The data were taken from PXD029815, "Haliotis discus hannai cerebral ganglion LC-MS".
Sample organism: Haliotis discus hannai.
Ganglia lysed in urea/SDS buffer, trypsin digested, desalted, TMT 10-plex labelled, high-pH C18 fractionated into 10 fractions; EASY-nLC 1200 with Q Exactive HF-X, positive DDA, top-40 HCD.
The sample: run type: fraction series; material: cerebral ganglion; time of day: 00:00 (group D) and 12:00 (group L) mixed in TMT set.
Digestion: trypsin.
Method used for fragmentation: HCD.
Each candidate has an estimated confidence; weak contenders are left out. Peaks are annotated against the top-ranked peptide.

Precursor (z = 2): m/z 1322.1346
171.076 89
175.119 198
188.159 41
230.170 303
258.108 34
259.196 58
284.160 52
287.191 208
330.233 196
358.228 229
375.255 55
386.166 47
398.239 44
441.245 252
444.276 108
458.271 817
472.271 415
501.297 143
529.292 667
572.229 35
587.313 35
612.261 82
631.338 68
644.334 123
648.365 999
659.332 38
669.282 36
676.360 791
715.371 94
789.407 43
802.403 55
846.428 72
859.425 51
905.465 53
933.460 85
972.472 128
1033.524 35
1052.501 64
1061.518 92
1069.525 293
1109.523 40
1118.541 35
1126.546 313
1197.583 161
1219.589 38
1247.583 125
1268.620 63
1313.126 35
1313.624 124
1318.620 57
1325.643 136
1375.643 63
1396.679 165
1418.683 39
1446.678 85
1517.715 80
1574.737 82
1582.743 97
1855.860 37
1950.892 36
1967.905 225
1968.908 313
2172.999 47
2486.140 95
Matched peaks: y1 175.119; y4 458.271; y5 587.313; y6 644.334; y7 715.371; y8 802.403; y9 859.425; y10 972.472; y11 1069.525; y12 1126.546; y13 1197.583; y14 1268.620; y15 1325.643; y16 1396.679; y18 1582.743; y22 1967.905; b1 287.191; b2 358.228; b3 472.271; b4 529.292; b5 676.360; b6 789.407; b7 846.428; b8 933.460; b9 1061.518; b10 1118.541; b11 1247.583; b12 1318.620; b13 1375.643; b14 1446.678; b15 1517.715; b16 1574.737; y4-NH3 441.245; y11-NH3 1052.501; y12-NH3 1109.523; b5-NH3 659.332; a1 259.196; a2 330.233; a3 444.276; a4 501.297; a5 648.365; a8 905.465; a9 1033.524; a11 1219.589; a14 1418.683; prec-H2O++ 1313.126; prec-NH3++ 1313.624; int(P[+15.9949]G) 171.076; int(P[+15.9949]GS) 258.108; int(P[+15.9949]GL) 284.160; int(P[+15.9949]GSQ) 386.166; int(P[+15.9949]GSQGE) 572.229; tag ion 230.170; y22 13C 1968.908
Proposed sequence: [+229.1629]-GANGFP[+15.9949]GSQGEAGAAGPP[+15.9949]GSAGEP[+15.9949]GLR
Certainty: 0.75
Observed mass: 2642.255 Da